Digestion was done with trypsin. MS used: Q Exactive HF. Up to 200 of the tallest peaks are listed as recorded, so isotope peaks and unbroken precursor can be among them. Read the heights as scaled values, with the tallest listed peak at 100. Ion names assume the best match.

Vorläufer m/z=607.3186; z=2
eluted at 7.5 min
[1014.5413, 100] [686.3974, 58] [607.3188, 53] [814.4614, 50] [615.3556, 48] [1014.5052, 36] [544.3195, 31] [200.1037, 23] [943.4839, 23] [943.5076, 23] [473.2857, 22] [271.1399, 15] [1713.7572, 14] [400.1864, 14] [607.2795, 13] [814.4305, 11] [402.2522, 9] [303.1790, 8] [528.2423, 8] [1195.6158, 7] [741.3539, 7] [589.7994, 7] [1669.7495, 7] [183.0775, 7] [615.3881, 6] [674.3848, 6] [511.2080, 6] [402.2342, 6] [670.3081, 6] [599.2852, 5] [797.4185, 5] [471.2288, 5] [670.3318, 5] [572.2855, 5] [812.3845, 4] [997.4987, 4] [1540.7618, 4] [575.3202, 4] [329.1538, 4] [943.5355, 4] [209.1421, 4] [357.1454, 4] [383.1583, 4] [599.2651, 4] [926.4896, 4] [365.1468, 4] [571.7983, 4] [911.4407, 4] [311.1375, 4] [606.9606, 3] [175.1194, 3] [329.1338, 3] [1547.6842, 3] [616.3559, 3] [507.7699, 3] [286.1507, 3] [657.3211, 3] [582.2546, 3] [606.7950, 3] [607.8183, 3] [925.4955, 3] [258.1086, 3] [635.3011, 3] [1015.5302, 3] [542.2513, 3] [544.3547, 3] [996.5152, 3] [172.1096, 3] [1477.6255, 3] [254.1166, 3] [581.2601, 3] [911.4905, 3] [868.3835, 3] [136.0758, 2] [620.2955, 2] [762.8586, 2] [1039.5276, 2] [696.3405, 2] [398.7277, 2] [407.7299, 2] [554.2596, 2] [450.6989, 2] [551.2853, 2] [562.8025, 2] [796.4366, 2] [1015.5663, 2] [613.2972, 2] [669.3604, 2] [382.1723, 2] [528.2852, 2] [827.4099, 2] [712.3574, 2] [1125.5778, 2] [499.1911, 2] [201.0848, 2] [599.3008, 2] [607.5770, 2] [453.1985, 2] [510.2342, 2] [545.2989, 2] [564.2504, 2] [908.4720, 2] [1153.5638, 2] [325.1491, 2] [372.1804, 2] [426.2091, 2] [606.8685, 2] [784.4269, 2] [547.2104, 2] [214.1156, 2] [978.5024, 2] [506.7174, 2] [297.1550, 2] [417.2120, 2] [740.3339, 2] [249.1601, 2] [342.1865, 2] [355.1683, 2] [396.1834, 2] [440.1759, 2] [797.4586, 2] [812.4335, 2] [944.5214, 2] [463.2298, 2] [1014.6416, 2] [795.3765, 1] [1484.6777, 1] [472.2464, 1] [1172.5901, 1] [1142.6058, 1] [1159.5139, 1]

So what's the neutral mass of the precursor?
1212.623 Da. Working: subtract the proton mass 1.00728 from the m/z, then multiply by 2.

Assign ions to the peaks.
y1+ +R 175.1194; y2+ +Q 303.1790; y3+ +V 402.2522; y4+ +A 473.2857; y5+ +A 544.3195; y6+ +A 615.3556; y7+ +A 686.3974; y8+ +Q 814.4614; y8++ 407.7299; y9+ +E 943.4839; y9++ 472.2464; y10+ +A 1014.5413; y10++ 507.7699; y11+ +Q 1142.6058; y11++ 571.7983; b2+ +AQ 200.1037; b3+ +A 271.1399; b4+ +E 400.1864; b5+ +Q 528.2423; b6+ +A 599.2852; b7+ +A 670.3081; b8+ +A 741.3539; b9+ +A 812.3845; b10+ +V 911.4407; b11+ +Q 1039.5276; y2-NH3+ 286.1507; y7-NH3+ 669.3604; y8-NH3+ 797.4185; y9-H2O+ 925.4955; y10-H2O+ 996.5152; y10-NH3+ 997.4987; y11-NH3+ 1125.5778; y11-H2O++ 562.8025; b2-NH3+ 183.0775; b3-NH3+ 254.1166; b4-H2O+ 382.1723; b4-NH3+ 383.1583; b5-H2O+ 510.2342; b5-NH3+ 511.2080; b6-H2O+ 581.2601; b6-NH3+ 582.2546; b9-NH3+ 795.3765; a2+ 172.1096; precursor++ 607.3188; internal EQ 258.1086; precursor++ 13C 607.8183; y6+ 13C 616.3559

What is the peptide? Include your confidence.
AQAEQAAAAVQR
Match confidence: almost certain
Runners-up: none found